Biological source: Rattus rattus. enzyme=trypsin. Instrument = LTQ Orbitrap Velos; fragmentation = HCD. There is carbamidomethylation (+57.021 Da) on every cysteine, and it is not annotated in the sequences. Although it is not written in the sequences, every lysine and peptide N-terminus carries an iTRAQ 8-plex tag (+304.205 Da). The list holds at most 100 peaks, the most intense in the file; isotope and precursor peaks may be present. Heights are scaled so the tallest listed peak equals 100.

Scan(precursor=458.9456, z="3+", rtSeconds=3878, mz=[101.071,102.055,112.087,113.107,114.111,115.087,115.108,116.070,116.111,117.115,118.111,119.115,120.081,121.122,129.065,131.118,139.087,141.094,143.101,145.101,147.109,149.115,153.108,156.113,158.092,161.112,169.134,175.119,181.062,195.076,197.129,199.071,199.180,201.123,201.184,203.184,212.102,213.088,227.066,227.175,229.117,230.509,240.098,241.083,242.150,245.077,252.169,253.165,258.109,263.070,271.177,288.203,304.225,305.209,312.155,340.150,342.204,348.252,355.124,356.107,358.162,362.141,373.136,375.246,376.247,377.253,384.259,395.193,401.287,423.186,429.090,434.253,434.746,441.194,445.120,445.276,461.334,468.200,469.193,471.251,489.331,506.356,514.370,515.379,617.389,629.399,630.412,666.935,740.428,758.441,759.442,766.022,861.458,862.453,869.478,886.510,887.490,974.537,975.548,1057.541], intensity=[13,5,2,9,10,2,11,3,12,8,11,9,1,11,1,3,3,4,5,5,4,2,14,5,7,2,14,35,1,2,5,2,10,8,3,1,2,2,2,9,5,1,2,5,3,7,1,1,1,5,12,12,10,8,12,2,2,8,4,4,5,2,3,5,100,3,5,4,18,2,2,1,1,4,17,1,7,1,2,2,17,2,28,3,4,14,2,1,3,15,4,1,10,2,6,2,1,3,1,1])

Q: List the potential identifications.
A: ALQEDILLR
Match confidence: 99%
Other candidates: -

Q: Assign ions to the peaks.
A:
101.071 → imm. Q
102.055 → imm. E
112.087 → imm. R-NH3
113.107 → tag reporter
114.111 → tag reporter
115.108 → tag reporter
116.111 → tag reporter
117.115 → tag reporter
118.111 → tag reporter
119.115 → tag reporter
121.122 → tag reporter
158.092 → y1-NH3
175.119 → y1
199.180 → int IL-CO
201.123 → int DI-CO
227.066 → int ED-H2O
227.175 → int IL
229.117 → int DI
240.098 → int QE-H2O
242.150 → int LQ
245.077 → int ED
258.109 → int QE
271.177 → y2-NH3
288.203 → y2
305.209 → whole tag
340.150 → int EDI-H2O
342.204 → int DIL
348.252 → a1
355.124 → int QED-H2O
358.162 → int EDI
373.136 → int QED
376.247 → b1
377.253 → b1 isotope
384.259 → y3-NH3
401.287 → y3
434.746 → y7-H2O++
461.334 → a2
471.251 → int EDIL
489.331 → b2
514.370 → y4
515.379 → y4 isotope
617.389 → b3
629.399 → y5
630.412 → y5 isotope
740.428 → y6-H2O
758.441 → y6
759.442 → y6 isotope
861.458 → b5
862.453 → b5 isotope
869.478 → y7-NH3
886.510 → y7
974.537 → b6
975.548 → b6 isotope

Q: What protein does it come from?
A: Dystonin (Dst, A0A8I5ZQD4, Rattus norvegicus), residues 5748 to 5756; it is shared, with other genes numbering 1.

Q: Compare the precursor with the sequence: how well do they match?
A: That is an error of -2.6 ppm, since the calculated m/z is 458.9468.

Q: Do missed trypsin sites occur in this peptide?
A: None present.